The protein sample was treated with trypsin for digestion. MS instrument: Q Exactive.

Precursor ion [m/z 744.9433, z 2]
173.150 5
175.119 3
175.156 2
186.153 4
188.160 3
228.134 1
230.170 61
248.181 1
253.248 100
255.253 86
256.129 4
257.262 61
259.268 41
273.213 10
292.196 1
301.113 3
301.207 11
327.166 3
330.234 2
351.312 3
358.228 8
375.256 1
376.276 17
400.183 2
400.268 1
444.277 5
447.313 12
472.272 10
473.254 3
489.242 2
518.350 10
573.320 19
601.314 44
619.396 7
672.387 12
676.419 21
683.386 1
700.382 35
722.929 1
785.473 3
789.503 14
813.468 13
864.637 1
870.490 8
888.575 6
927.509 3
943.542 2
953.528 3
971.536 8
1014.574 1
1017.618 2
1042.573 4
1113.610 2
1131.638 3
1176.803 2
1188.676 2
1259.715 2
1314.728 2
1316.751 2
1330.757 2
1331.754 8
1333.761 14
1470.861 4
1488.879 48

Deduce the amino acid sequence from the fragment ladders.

The precursor appears at m/z 744.9433 with charge 2+; its neutral mass is 1487.872 Da.

y series, read from the C-terminus, beginning at water plus a proton (19.018):
y1 376.276: +357.258 = K(+229.16)
y2 447.313: +71.037 = A
y3 518.350: +71.037 = A
y4 619.396: +101.046 = T
y5 676.419: +57.023 = G
y6 789.503: +113.084 = L/I
y7 888.575: +99.072 = V
y8 1017.618: +129.043 = E
y10 1188.676: +171.058 = a gap (could be G + N, in either order)
End of the y ladder to MH+: 300.20 = A with the terminal +229.16

Starting from a proton (1.007), the b series reads from the N-terminus:
b1 301.207: +300.200 = A with the terminal +229.16
b2 358.228: +57.021 = G
b3 472.272: +114.044 = N
b4 601.314: +129.042 = E
b5 700.382: +99.068 = V
b6 813.468: +113.086 = L/I
b7 870.490: +57.022 = G
b8 971.536: +101.046 = T
b9 1042.573: +71.037 = A
b10 1113.610: +71.037 = A
Beyond the last b ion, up to the whole peptide (MH+, less water): 357.26 = K(+229.16)

So the match is [TMT6plex]-AGNEVLGTAAK[TMT6plex], and its mass works out to 1487.871 Da. These steps cannot tell L from I.

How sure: high
Ion assignments:
230.170: tag ion
273.213: a1
301.113: int. GNE
301.207: b1
330.234: a2
358.228: b2
376.276: y1
400.183: int. GNEV
444.277: a3
447.313: y2
472.272: b3
518.350: y3
573.320: a4
601.314: b4
619.396: y4
672.387: a5
676.419: y5
700.382: b5
785.473: a6
789.503: y6
813.468: b6
870.490: b7
888.575: y7
943.542: a8
953.528: b8-H2O
971.536: b8
1014.574: a9
1017.618: y8
1042.573: b9
1113.610: b10
1188.676: y10
1488.879: parent